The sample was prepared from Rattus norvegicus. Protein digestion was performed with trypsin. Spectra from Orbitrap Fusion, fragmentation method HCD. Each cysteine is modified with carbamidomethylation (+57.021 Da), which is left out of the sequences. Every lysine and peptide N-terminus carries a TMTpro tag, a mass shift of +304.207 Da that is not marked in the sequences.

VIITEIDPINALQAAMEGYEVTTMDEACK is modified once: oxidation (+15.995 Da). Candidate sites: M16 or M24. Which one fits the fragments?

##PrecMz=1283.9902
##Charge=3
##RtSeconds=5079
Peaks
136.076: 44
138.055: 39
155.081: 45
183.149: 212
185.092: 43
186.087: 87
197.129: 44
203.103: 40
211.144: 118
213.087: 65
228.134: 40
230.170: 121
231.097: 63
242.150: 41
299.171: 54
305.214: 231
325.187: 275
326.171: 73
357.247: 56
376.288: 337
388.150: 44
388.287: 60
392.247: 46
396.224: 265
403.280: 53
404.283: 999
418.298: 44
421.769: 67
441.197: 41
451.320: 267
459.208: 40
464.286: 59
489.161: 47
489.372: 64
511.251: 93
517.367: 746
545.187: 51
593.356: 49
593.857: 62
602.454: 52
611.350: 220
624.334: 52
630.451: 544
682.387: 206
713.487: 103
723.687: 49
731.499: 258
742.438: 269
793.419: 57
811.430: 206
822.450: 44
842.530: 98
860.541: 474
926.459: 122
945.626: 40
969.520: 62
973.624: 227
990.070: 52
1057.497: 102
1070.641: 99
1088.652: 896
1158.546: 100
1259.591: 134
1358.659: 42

The modification sits at M16, so the peptide is VIITEIDPINALQAAM(ox)EGYEVTTMDEACK. Looking at y6 at 1057.497, y7 at 1158.546 and y8 at 1259.591, the match is with M16, not with M24.

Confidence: very strong, 99%
Labelled peaks: 451.320 [y1 +K], 611.350 [y2 +C], 682.387 [y3 +A], 811.430 [y4 +E], 926.459 [y5 +D], 1057.497 [y6 +M], 1158.546 [y7 +T], 1259.591 [y8 +T], 1358.659 [y9 +V], 404.283 [b1 +V], 517.367 [b2 +I], 630.451 [b3 +I], 731.499 [b4 +T], 860.541 [b5 +E], 973.624 [b6 +I], 1088.652 [b7 +D], 793.419 [y4-H2O], 713.487 [b4-H2O], 842.530 [b5-H2O], 1070.641 [b7-H2O], 376.288 [a1], 489.372 [a2], 602.454 [a3], 945.626 [a6], 183.149 [internal PI-CO], 185.092 [internal DP-CO], 186.087 [internal NA], 203.103 [internal TT], 211.144 [internal PI], 213.087 [internal DP], 228.134 [internal IN], 231.097 [internal TE], 242.150 [internal LQ], 299.171 [internal INA], 325.187 [internal PIN], 326.171 [internal IDP], 396.224 [internal PINA], 459.208 [internal TEID], 136.076 [imm Y], 305.214 [intact tag]